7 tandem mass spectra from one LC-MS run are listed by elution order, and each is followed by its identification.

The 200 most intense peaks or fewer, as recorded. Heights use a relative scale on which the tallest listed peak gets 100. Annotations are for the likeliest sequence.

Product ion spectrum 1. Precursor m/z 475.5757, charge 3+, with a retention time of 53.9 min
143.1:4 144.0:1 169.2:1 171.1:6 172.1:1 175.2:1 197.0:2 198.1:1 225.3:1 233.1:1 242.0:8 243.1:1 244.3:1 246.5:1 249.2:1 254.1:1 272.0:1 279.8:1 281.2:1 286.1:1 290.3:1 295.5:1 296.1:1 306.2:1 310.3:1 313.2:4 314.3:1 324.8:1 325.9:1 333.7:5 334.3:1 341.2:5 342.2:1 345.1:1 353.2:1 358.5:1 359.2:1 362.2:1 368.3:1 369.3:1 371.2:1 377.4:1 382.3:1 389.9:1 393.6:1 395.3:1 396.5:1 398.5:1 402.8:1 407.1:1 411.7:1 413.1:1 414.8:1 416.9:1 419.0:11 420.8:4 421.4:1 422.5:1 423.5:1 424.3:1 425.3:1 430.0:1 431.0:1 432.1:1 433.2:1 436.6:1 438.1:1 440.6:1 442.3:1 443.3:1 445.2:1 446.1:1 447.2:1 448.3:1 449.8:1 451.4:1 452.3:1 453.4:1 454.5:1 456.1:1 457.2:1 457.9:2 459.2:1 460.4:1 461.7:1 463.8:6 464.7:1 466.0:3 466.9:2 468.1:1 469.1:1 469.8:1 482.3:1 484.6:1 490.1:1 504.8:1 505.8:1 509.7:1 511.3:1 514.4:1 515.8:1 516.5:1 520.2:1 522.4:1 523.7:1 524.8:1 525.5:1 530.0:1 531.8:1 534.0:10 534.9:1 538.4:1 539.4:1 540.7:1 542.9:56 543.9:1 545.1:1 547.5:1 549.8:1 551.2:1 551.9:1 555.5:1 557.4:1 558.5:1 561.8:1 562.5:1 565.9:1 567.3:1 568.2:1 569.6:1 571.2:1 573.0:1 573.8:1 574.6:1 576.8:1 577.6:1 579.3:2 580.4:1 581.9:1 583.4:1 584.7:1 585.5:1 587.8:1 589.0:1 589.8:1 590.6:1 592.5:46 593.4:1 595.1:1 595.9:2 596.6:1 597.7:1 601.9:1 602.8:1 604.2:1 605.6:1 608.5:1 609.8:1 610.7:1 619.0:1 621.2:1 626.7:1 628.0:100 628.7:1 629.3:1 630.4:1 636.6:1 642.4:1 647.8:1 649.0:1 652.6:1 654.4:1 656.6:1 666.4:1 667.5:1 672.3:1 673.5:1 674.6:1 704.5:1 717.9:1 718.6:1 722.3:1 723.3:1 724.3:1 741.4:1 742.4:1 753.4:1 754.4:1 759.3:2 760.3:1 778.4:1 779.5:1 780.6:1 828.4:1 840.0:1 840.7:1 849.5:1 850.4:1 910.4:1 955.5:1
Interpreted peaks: 579.3 is y5; 333.7 is y6^2+; 420.8 is y8^2+; 542.9 is y10^2+; 592.5 is y11^2+; 628.0 is y12^2+; 419.0 is y12^3+; 171.1 is b2; 341.2 is b4; 534.0 is y10-H2O^2+; 143.1 is a2; 242.0 is b3 or y4^2+; 580.4 is y5 13C
Putative peptide: GLAVEDSSSPHGLR
Assignment confidence: firm, 99%
Mods: none | Intensity explained: 76% | Neutral mass: 1423.705 Da

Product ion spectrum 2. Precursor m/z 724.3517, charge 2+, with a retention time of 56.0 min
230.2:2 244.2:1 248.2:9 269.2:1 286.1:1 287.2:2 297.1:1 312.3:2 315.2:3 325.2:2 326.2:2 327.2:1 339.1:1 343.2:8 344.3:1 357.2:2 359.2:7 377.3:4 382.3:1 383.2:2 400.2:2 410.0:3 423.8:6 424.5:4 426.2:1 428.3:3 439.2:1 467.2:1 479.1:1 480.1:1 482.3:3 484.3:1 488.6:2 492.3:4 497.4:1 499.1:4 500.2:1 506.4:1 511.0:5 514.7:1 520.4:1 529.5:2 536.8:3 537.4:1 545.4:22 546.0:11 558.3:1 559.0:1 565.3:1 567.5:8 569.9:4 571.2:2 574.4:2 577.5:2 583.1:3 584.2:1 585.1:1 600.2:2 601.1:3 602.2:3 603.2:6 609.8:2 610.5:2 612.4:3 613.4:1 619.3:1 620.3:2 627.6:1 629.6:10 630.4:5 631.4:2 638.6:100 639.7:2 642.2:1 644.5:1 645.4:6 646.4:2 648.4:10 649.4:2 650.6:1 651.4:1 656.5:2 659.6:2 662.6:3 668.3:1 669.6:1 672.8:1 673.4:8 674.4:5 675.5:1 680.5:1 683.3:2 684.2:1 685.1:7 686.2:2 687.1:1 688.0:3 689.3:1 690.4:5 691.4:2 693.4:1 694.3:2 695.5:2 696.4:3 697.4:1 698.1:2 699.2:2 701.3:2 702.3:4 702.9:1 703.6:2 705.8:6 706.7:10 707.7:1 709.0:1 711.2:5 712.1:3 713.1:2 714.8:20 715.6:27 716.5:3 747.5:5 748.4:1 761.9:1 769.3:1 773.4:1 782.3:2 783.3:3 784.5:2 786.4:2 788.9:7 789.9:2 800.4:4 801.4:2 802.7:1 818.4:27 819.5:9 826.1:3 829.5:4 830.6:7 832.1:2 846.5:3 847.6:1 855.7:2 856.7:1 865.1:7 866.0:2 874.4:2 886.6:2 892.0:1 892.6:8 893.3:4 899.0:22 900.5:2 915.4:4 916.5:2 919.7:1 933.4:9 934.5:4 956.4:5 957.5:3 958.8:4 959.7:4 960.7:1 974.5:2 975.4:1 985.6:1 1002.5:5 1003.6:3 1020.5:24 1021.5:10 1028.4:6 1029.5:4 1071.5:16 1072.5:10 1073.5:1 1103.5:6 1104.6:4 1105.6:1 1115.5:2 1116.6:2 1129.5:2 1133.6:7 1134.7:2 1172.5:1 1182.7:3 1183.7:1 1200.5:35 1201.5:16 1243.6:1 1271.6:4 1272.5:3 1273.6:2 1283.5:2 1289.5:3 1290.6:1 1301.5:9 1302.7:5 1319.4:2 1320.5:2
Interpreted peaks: 248.2 is y2; 377.3 is y3; 492.3 is y4; 648.4 is y5; 747.5 is y6; 818.4 is y7; 933.4 is y8; 1020.5 is y9; 1133.6 is y10; 638.6 is y12^2+; 315.2 is b4; 428.3 is b5; 701.3 is b8; 956.4 is b10; 1071.5 is b11; 1200.5 is b12; 1301.5 is b13; 230.2 is y2-H2O; 359.2 is y3-H2O; 1002.5 is y9-H2O; 715.6 is prec-H2O^2+; 649.4 is y5 13C; 748.4 is y6 13C; 819.5 is y7 13C; 934.5 is y8 13C; 957.5 is b10 13C; 1003.6 is y9-H2O 13C; 1021.5 is y9 13C; 1072.5 is b11 13C; 1134.7 is y10 13C; 1201.5 is b12 13C; 1302.7 is b13 13C
Putative peptide: GDAALSDAVRDETK
Assignment confidence: good, 90%
Mods: none | Intensity explained: 43% | Neutral mass: 1446.689 Da

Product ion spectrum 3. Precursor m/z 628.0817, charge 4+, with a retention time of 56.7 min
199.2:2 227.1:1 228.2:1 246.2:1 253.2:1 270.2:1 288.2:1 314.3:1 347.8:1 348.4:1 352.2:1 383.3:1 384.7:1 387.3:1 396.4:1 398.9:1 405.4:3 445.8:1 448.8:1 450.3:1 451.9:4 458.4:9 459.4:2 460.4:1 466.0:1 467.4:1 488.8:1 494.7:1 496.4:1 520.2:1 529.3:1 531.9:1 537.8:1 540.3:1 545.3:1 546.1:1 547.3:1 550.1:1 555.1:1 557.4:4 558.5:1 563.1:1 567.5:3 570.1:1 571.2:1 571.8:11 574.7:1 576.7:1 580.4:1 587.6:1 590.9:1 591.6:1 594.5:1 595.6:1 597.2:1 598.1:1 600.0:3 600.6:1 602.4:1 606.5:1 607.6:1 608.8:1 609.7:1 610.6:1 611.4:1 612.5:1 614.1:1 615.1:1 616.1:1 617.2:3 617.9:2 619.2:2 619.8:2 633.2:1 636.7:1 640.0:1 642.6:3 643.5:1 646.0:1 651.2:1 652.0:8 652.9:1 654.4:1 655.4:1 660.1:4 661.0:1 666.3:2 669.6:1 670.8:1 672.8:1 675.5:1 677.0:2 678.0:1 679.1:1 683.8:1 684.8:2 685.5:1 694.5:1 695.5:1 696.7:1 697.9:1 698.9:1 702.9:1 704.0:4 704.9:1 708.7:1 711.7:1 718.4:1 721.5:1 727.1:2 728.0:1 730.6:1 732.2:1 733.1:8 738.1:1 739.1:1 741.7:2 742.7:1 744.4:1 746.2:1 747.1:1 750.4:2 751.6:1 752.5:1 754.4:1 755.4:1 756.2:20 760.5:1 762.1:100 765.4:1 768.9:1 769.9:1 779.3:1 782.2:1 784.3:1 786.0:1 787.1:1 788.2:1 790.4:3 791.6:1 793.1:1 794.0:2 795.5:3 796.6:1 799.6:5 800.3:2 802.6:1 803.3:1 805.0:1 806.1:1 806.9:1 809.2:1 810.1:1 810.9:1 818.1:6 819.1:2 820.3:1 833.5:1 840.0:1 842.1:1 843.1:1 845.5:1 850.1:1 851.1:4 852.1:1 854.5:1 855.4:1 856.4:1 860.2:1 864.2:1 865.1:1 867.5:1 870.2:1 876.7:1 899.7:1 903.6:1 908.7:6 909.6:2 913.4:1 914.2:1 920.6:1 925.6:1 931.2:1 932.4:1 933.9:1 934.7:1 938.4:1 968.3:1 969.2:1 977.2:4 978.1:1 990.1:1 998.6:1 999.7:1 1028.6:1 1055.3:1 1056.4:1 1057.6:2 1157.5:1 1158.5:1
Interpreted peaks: 458.4 is y4; 557.4 is y5; 405.4 is y7^2+; 677.0 is y12^2+; 451.9 is y12^3+; 704.0 is y18^3+; 762.1 is y20^3+; 799.6 is y21^3+; 851.1 is b15^2+; 908.7 is b16^2+; 977.2 is b17^2+; 652.0 is b17^3+; 684.8 is b18^3+; 733.1 is y19^3+ or y13-NH3^2+; 459.4 is y4 13C; 558.5 is y5 13C
Putative peptide: IISSIEQKEESRGNEDHVAVIR
Assignment confidence: firm, 99%
Mods: none | Intensity explained: 50% | Neutral mass: 2508.298 Da

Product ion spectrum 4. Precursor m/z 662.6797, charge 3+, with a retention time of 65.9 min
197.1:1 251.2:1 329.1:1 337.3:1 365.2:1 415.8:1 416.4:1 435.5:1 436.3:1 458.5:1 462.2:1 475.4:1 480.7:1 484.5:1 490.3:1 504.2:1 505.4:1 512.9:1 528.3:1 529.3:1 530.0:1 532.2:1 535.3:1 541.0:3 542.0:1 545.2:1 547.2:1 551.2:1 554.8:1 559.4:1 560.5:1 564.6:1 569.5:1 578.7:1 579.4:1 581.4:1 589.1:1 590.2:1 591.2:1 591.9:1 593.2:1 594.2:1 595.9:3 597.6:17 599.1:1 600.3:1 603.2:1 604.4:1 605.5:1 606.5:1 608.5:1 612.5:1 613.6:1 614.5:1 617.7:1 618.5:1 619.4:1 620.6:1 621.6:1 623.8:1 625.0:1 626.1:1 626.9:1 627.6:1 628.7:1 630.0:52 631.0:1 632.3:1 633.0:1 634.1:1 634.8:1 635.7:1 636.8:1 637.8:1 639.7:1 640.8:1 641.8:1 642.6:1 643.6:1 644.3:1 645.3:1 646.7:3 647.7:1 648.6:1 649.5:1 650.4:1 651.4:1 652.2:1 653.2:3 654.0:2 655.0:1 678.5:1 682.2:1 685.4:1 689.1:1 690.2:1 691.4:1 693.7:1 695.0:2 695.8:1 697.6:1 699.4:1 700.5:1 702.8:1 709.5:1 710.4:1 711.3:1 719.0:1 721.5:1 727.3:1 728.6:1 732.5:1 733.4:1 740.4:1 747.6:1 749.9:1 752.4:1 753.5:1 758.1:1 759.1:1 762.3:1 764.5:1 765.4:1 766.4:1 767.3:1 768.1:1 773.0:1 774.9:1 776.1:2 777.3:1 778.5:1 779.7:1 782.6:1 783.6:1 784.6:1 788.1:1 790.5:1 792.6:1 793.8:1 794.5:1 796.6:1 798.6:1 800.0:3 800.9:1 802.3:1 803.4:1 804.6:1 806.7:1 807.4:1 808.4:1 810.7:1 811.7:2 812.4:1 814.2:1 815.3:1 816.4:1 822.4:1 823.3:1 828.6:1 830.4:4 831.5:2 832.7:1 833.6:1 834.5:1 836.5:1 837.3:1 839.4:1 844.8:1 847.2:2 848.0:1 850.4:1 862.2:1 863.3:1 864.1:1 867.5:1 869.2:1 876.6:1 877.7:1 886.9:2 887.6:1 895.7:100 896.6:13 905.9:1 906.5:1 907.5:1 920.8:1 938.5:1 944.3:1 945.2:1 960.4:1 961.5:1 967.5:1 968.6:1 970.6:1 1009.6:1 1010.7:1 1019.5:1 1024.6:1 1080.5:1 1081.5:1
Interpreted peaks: 830.4 is y7; 541.0 is y9^2+; 811.7 is y14^2+; 847.2 is y15^2+; 895.7 is y16^2+; 597.6 is y16^3+; 630.0 is y17^3+; 831.5 is y7 13C
Putative peptide: VPPAANQVELHPGWQQSK
Assignment confidence: good, 90%
Mods: none | Intensity explained: 63% | Neutral mass: 1985.017 Da

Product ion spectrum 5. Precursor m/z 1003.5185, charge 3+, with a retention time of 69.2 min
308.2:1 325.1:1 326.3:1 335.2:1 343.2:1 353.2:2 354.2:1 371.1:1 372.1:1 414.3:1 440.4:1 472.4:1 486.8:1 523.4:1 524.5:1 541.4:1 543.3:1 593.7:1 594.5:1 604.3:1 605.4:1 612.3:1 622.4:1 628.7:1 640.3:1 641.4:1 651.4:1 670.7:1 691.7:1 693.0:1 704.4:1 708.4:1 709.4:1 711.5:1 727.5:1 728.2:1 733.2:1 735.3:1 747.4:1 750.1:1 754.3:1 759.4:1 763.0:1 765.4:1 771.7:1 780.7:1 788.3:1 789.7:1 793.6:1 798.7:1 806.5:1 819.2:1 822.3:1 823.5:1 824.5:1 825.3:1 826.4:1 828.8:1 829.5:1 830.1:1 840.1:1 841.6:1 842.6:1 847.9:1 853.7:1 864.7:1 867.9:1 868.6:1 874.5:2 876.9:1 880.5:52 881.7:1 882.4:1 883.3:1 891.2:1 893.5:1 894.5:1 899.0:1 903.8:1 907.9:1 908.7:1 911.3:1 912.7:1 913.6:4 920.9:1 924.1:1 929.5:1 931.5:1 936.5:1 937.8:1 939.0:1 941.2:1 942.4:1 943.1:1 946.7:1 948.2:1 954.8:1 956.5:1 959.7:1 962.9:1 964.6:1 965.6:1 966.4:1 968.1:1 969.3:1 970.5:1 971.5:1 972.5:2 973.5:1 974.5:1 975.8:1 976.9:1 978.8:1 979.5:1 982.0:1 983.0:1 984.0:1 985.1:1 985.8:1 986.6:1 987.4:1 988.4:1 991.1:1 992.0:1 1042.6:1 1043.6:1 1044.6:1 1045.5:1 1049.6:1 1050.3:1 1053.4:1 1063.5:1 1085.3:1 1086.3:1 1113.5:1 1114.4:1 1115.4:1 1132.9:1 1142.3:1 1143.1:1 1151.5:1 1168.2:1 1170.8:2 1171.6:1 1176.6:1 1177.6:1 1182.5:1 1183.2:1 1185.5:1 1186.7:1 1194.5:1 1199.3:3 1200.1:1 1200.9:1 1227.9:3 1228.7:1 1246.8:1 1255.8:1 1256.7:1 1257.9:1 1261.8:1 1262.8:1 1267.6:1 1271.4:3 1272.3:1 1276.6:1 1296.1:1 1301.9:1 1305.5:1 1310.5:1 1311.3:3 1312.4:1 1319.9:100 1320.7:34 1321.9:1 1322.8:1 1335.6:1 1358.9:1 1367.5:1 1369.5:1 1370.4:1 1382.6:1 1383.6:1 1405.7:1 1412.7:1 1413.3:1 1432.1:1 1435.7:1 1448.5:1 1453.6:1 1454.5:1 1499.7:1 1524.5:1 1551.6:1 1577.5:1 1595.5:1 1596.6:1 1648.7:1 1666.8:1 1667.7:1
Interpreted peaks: 1199.3 is y29^2+; 1227.9 is y30^2+; 1271.4 is y31^2+; 1319.9 is y32^2+; 880.5 is y32^3+; 913.6 is y33^3+
Putative peptide: LASVPSGGGGGAVALSAASGGGAAAAAPAAEAKEEK
Assignment confidence: good, 90%
Mods: none | Intensity explained: 63% | Neutral mass: 3007.534 Da

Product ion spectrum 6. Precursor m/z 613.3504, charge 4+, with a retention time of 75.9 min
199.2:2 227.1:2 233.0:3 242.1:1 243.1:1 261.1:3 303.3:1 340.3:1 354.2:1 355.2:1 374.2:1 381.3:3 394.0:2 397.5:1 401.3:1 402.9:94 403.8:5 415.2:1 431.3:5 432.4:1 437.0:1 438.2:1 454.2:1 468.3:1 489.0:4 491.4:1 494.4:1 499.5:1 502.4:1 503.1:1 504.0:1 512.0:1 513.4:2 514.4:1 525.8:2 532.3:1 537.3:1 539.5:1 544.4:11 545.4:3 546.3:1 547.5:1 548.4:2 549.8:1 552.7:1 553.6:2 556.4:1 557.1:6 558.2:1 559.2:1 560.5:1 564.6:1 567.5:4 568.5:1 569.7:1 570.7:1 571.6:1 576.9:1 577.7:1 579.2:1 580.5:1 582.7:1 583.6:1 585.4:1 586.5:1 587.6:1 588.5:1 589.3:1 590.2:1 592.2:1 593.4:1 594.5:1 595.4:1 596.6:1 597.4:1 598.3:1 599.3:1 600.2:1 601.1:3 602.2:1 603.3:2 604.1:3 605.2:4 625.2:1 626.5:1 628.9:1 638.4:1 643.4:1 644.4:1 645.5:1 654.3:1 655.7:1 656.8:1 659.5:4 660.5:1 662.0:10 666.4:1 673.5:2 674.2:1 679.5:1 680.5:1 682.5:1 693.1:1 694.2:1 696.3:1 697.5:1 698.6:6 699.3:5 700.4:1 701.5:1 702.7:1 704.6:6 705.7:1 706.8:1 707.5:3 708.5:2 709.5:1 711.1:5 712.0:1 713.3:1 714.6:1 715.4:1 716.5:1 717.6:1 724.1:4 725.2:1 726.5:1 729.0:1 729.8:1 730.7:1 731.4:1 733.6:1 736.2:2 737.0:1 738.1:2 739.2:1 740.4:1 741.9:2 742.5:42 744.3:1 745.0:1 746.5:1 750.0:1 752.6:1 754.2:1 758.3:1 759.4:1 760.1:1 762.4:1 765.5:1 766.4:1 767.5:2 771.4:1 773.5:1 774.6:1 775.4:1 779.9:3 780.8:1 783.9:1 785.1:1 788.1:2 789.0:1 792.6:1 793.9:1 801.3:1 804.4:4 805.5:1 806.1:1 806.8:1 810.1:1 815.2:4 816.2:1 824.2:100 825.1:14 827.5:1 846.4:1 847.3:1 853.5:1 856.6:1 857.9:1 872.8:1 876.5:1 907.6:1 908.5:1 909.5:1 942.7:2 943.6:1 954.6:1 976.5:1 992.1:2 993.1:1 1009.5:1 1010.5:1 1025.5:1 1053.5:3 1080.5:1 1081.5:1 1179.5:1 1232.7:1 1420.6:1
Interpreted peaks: 431.3 is y3; 544.4 is y4; 707.5 is y5; 804.4 is y6; 402.9 is y6^2+; 489.0 is y8^2+; 553.6 is y9^2+; 659.5 is y11^2+; 724.1 is y12^2+; 605.2 is y15^3+; 662.0 is y17^3+; 704.6 is y18^3+; 742.5 is y19^3+; 567.5 is b5; 738.1 is b13^2+; 824.2 is b15^2+; 432.4 is y3 13C; 545.4 is y4 13C; 568.5 is b5 13C; 708.5 is y5 13C; 805.5 is y6 13C
Putative peptide: LLLQVATHKEVLEGDPYLKQR
Assignment confidence: firm, 99%
Mods: none | Intensity explained: 60% | Neutral mass: 2449.372 Da

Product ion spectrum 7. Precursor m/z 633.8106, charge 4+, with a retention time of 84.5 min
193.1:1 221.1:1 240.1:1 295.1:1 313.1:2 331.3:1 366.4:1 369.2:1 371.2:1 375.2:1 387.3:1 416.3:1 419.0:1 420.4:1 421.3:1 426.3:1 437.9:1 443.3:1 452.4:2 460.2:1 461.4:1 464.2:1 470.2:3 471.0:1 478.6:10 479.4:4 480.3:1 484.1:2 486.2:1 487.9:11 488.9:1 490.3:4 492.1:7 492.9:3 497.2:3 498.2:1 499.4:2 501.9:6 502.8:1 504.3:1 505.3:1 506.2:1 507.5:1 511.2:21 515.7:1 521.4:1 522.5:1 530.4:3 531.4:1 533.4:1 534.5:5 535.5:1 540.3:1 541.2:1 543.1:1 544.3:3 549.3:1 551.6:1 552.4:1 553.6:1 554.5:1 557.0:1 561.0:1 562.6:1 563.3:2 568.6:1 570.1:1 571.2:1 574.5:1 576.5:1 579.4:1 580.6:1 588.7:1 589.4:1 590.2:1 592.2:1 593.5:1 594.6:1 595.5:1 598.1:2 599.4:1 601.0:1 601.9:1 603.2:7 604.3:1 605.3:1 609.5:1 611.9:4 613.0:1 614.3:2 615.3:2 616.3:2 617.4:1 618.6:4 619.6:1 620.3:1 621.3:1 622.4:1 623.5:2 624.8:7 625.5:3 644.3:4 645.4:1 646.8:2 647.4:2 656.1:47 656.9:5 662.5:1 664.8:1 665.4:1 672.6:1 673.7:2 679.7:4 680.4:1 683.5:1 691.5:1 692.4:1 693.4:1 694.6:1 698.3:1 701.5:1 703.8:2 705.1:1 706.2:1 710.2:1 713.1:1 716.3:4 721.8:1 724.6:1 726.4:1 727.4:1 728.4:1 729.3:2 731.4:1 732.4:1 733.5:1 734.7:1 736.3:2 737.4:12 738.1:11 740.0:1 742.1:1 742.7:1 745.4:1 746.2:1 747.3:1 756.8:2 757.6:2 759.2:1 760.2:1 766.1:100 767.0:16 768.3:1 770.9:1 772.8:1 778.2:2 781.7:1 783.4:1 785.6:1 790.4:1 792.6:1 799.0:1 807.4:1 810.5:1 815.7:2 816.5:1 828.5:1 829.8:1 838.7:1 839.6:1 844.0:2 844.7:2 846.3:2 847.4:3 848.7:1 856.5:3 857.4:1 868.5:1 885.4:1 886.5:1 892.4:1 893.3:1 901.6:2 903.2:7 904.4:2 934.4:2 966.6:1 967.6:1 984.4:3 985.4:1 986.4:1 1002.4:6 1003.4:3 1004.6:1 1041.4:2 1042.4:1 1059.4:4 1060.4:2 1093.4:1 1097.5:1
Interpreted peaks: 656.1 is y12^2+; 737.4 is y13^2+; 766.1 is y14^2+; 511.2 is y14^3+; 844.0 is y16^2+; 901.6 is y17^2+; 497.2 is b4; 644.3 is b5; 846.3 is b7; 903.2 is b8; 1002.4 is b9; 1059.4 is b10; 611.9 is b11^2+; 847.4 is b15^2+; 984.4 is b9-H2O; 1041.4 is b10-H2O; 498.2 is b4 13C; 645.4 is b5 13C; 904.4 is b8 13C; 985.4 is b9-H2O 13C; 1003.4 is b9 13C; 1042.4 is b10-H2O 13C; 1060.4 is b10 13C
Putative peptide: [Gln->pyro-Glu]-QKEQFSDGVGYGWIDGIKDHAAK
Assignment confidence: firm, 99%
Mods: cyclisation to pyroglutamate on the N-terminus | Intensity explained: 47% | Neutral mass: 2531.213 Da

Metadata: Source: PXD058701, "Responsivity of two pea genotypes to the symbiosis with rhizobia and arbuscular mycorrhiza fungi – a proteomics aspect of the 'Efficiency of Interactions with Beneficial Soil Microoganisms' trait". The sample was sourced from Lathyrus oleraceus. The sample: strain: k-3358 (low responsive); material: root; treatment: non-inoculated control; time: 4 weeks growth; medium: non-sterile soil. The proteins had been digested by trypsin. MS/MS on LTQ Orbitrap, fragmentation by CID. Fragments were measured at unit resolution, so match them within 0.5 m/z.